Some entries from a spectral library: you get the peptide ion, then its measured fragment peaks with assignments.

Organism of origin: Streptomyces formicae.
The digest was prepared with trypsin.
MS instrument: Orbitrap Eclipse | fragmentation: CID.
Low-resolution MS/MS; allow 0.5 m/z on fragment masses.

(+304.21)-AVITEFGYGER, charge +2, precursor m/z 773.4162
305.24/3.8
344.14/3.8 = y3-NH3
348.17/9.8 = a1
376.27/44.7 = b1
447.40/5.1 = a2
475.32/32.5 = b2
483.29/3.7
511.73/5.9
564.18/4.6 = y5-NH3
581.28/7.5 = y5
588.34/34.8 = b3
658.35/24.5
689.43/14.6 = b4
711.27/4.4 = y6-NH3
720.28/4.6
720.88/5.4
728.41/59.3 = y6
729.31/9.9 = y6 13C
738.40/3.7
740.28/6.6
746.91/4.6
747.62/5.4
751.41/17.2
752.35/6.3
755.45/18.5
756.39/9.7
758.58/3.6
761.81/5.1
764.35/32.8 = precursor-H2O²⁺
800.53/8.2 = b5-H2O
818.54/53.1 = b5
857.37/9.7 = y7
958.41/40.3 = y8
959.34/6.4 = y8 13C
965.44/16.5 = b6
1022.56/17.7 = b7
1071.48/50.4 = y9
1072.44/4.9 = y9 13C
1157.66/3.7 = a8
1170.53/64.0 = y10
1171.49/13.5 = y10 13C
1185.66/16.9 = b8
1241.62/17.9
1242.65/9.6
1313.52/5.4
1314.65/7.5
1316.62/25.9
1371.65/27.4 = b10
1372.67/4.5 = b10 13C
1373.63/3.6
1384.69/32.9
1385.70/100.0
1386.69/38.6
1387.67/44.1
1388.68/92.6
1389.65/72.1
1390.66/93.7
1391.62/80.0
1392.51/3.8
1413.68/4.4
1414.58/5.5
1416.65/6.9
1418.62/3.7
1419.55/3.6
Match probability: 0.99

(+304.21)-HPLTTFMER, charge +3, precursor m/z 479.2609
175.05/3.3 = y1
183.06/5.6
207.58/2.2
211.20/4.6
221.61/2.6 = b1²⁺
270.12/10.1 = b2²⁺
274.69/12.5
312.27/8.1
312.70/72.5
313.19/9.6
320.21/4.0
321.23/11.5
322.27/8.4
323.19/12.9
326.69/33.5 = b3²⁺
327.18/6.8
364.20/3.4
368.18/12.0 = b4-H2O²⁺
368.71/3.1
377.22/13.5 = b4²⁺
387.11/2.9
409.78/5.6
414.24/7.7 = a1
418.78/8.1 = b5-H2O²⁺
425.54/19.6
435.07/6.5 = y3
442.28/100.0 = b1
443.34/11.6 = b1 13C
451.24/9.9
452.67/15.3
453.23/19.7
461.14/6.5
465.32/5.8
467.24/16.7
467.65/7.7
470.26/16.3
470.69/10.1
473.30/33.4 = precursor-H2O³⁺
488.86/49.5 = y8-H2O²⁺
497.74/63.6 = y8²⁺
498.32/22.0
501.33/2.2 = b6²⁺
548.47/2.8
566.64/2.3
567.16/2.0
582.24/12.1 = y4
583.22/3.3 = y4 13C
614.30/2.0
619.30/4.2
622.91/2.7
631.31/6.9 = b8²⁺
631.84/4.0
635.35/5.5
637.26/2.2
637.78/3.6
638.13/3.1
638.58/2.2
683.29/17.4 = y5
684.36/4.6 = y5 13C
727.36/3.8
784.42/65.3 = y6
785.34/18.1 = y6 13C
897.48/4.6 = y7
994.49/2.3 = y8
Match probability: 0.99

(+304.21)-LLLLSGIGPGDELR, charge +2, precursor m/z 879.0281
288.16/9.5 = y2
390.30/13.1 = a1
417.23/31.2 = y3
418.29/43.8 = b1
531.39/47.3 = b2
532.23/5.8 = y4
578.74/8.0
619.39/5.4
644.47/69.1 = b3
645.42/6.7 = b3 13C
686.26/15.3 = y6
686.68/4.2
726.36/12.2 = y7-NH3
743.32/64.5 = y7
744.27/6.2 = y7 13C
757.58/52.0 = b4
826.90/4.6
844.56/31.4 = b5
845.69/8.6 = b5 13C
846.29/4.4
852.85/4.4
856.43/11.9 = y8
857.93/5.6
858.66/4.3
860.93/4.8
861.46/6.1
869.97/15.3 = precursor-H2O²⁺
870.35/4.3
883.55/7.5 = b6-H2O
896.44/13.5 = y9-NH3
901.59/21.5 = b6
913.41/40.2 = y9
914.47/6.7 = y9 13C
969.93/4.6
986.64/10.6 = a7
1000.47/77.2 = y10
1001.48/9.1 = y10 13C
1014.66/62.8 = b7
1015.49/6.1 = b7 13C
1071.69/27.8 = b8
1113.54/70.1 = y11
1114.49/11.4 = y11 13C
1156.67/7.1
1166.92/9.9
1175.54/11.4
1176.02/19.0
1226.63/74.3 = y12
1227.60/14.3 = y12 13C
1339.74/100.0 = y13
1340.78/64.9
1452.79/9.5 = b12-NH3
1469.89/18.2 = b12
1525.77/5.6
1527.85/15.9
1582.90/15.6 = b13
1583.81/5.8 = b13 13C
1596.86/51.3
1597.88/24.2
1598.92/28.9
1599.86/47.3
1600.87/33.8
1601.86/44.3
1602.87/46.9
1603.87/6.7
Match probability: 0.99

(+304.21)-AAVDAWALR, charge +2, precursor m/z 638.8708
231.12/3.2
274.17/5.1
283.06/3.0
300.08/5.0
326.14/6.1
373.17/3.8
387.21/2.5
430.24/4.6
447.19/36.6 = b2
451.38/5.6
474.27/18.7
487.17/3.1
532.67/3.0
546.24/3.1 = b3
553.30/8.7
556.84/3.7
558.28/5.1
565.33/19.0
573.36/9.7
575.25/4.2
578.33/15.6
580.22/6.4
584.37/3.6
593.39/11.7
597.55/2.5
603.52/11.9
603.96/17.4
609.28/2.6
612.37/4.3
612.81/3.8
616.35/58.2 = y5
617.35/12.0 = y5 13C
618.01/6.4
620.26/3.6
626.99/5.5
629.38/5.5
629.89/12.2 = precursor-H2O²⁺
630.34/9.2
661.29/40.3 = b4
668.31/5.3
702.33/10.7
704.26/5.3
731.44/2.5 = y6
732.43/7.7 = b5
773.32/5.0
786.38/2.8
791.36/2.6
803.40/4.4
830.46/100.0 = y7
831.39/10.2 = y7 13C
901.42/3.5 = y8
918.45/3.4 = b6
985.42/3.7
989.58/6.9 = b7
1047.50/7.1
1102.54/12.4 = b8
1103.57/2.8 = b8 13C
1115.65/8.0
1116.56/10.1
1119.53/9.6
1120.59/24.8
1121.61/25.9
1122.12/2.6
1122.61/7.6
Match probability: 0.98

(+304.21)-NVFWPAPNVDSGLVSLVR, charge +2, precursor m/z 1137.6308
419.29/5.7 = b1
474.30/1.3 = y4
490.32/3.3 = a2
518.32/9.8 = b2
637.44/4.0 = a3
664.32/1.4
665.40/25.6 = b3
666.33/2.9 = b3 13C
806.46/1.3
807.49/4.1
823.51/16.3 = a4
824.49/1.9
830.51/20.0 = y8
831.49/3.8 = y8 13C
850.46/2.3
851.50/38.5 = b4
852.47/5.1 = b4 13C
945.61/3.2 = y9
948.53/2.0 = b5
1019.59/13.5 = b6
1020.54/2.4 = b6 13C
1044.56/1.1
1064.48/1.2
1077.52/4.3
1105.50/1.3
1119.48/1.9
1120.52/1.3
1255.69/20.9 = y12
1256.67/5.8 = y12 13C
1326.76/6.1 = y13
1327.69/2.1 = y13 13C
1329.63/1.8
1405.69/1.3
1406.79/2.8 = y14-NH3
1423.81/100.0 = y14
1424.78/27.2 = y14 13C
1425.52/1.1
1425.91/1.5
1444.72/12.4 = b10
1445.62/1.7 = b10 13C
1609.88/24.1 = y15
1610.82/7.0 = y15 13C
1756.88/13.5 = y16
1757.35/1.1
1757.93/5.8
1800.98/1.5 = b14
1855.93/3.8 = y17
1856.88/2.1 = y17 13C
Match probability: 0.99